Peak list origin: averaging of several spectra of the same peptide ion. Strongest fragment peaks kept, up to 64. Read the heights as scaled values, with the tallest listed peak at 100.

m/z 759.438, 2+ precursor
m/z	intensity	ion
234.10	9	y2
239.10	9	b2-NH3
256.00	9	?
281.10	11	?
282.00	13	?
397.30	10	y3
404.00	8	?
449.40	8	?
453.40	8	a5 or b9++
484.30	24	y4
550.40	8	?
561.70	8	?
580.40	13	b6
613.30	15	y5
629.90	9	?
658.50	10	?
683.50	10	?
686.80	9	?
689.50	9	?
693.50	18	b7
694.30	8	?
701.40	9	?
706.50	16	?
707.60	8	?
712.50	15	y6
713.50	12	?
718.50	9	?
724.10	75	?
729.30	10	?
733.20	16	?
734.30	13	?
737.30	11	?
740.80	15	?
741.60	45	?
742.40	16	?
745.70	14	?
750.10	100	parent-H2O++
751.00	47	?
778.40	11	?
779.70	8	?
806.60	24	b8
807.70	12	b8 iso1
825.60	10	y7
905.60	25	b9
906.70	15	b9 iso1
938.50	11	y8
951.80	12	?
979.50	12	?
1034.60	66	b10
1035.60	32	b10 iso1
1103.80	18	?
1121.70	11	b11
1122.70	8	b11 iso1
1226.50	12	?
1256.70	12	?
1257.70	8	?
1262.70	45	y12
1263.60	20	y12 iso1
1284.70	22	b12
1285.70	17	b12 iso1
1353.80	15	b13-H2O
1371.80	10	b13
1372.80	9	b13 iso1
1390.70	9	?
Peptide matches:
1. VRPGAVLLVESYSK (secure, 99%)
PTMs: none
Formula: C69H116N18O20
Theoretical neutral mass: 1516.8613 Da
Explained intensity: 52%
Order not shown by the fragments: V1-R2, P3-V6

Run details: The sample originates from Schizosaccharomyces pombe. The technique used to fragment the peptides was CID. The fragment scans are low resolution (about ±0.5 m/z).